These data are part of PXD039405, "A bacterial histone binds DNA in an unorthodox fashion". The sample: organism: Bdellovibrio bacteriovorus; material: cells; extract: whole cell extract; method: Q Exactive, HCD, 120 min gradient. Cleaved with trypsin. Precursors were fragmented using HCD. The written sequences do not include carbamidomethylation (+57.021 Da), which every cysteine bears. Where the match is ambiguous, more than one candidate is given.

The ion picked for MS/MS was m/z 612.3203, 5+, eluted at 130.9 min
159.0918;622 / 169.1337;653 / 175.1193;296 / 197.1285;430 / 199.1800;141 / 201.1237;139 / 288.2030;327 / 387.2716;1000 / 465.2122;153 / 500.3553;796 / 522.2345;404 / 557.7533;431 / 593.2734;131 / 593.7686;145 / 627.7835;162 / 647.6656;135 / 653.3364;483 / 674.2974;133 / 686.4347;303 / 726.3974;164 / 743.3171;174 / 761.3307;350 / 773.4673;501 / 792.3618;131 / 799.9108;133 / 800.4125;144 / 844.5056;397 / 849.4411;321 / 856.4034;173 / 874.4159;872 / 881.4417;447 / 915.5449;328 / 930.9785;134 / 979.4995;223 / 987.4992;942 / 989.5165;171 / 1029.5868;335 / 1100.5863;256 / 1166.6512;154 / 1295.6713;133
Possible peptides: {"VKDDSESLLLPVYM[+15.9949]GVEHNAASWLVLR": "99%"}
PTMs: oxidation on M14
Elemental formula: C137H217N35O42S
Calculated mass: 3056.5641 Da
Error: +0.3 ppm
Intensity explained: 84%
Bonds covered: 19 of 26
Source protein: Major outer membrane protein (Bd0427, Q6MQN4)
Location: 259-285
Organism: Bdellovibrio bacteriovorus
Annotated peaks: [(387.27, "y3"), (987.50, "b9"), (874.42, "b8"), (500.36, "y4"), (169.13, "int PV-CO"), (159.09, "imm. W"), (773.47, "y6"), (653.34, "y17+++"), (881.44, "y15++"), (197.13, "int PV"), (844.51, "y7"), (761.33, "b7"), (1029.59, "y9"), (915.54, "y8"), (288.20, "y2"), (849.44, "y15-CH4SO++"), (686.43, "y5"), (175.12, "y1"), (1100.59, "b10"), (979.50, "y17++"), (743.32, "b7-H2O"), (856.40, "b8-H2O"), (726.40, "y13++"), (1166.65, "y10"), (800.41, "y14++ M+1"), (201.12, "int SL"), (930.98, "y16++"), (799.91, "y14++"), (674.30, "b6")]